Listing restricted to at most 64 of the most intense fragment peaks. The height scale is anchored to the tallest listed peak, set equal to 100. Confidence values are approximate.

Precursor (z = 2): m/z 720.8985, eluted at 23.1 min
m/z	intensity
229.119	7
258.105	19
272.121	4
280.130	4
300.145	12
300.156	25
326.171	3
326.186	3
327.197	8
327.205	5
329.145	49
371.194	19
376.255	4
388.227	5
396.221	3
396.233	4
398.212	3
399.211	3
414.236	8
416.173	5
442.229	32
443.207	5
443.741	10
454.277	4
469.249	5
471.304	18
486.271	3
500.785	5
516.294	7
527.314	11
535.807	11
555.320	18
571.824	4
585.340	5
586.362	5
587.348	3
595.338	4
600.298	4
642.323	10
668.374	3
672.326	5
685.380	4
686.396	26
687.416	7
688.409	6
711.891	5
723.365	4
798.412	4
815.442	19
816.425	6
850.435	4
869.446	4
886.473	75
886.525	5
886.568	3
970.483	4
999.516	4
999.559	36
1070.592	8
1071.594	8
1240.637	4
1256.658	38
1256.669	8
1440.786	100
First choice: ALDAALAETNPAKR
Estimated probability: 0.99
Modified residues: none | Calculated monoisotopic mass: 1439.7732 Da | Precursor error: +6.4 ppm | Backbone bonds with an ion: 10 of 13 | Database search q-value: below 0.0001 | From protein: Putative ABC transporter peptide-binding protein BruAb2_0792 (BruAb2_0792, Q577J8) | Location: 456-469
Peak assignments: 1440.786 p, 886.473 y8, 1256.658 y12, 999.559 y9, 442.229 b5, 686.396 y6, 300.156 b3, 371.194 b4, 815.442 y7, 471.304 y4, 555.320 b6, 535.807 y10^2, 443.741 y8^2, 414.236 a5, 1071.594 y10 iso1, 1070.592 y10, 229.119 internal-LD, 711.891 p-18^2, 327.205 internal-AALA, 585.340 y5, 798.412 y7-17, 685.380 y13^2, 454.277 y4-17, 869.446 y8-17, 970.483 b10, 399.211 y7-18^2, 668.374 y6-18

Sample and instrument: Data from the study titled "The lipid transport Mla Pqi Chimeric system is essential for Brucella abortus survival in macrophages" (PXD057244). Material from Brucella abortus was analysed. The sample: material: cell lysate; extract: Strep-tag affinity pull-down of MpcA (MagStrep XT beads). Proteins were cut into peptides with trypsin. What were the spectra measured on? timsTOF Pro.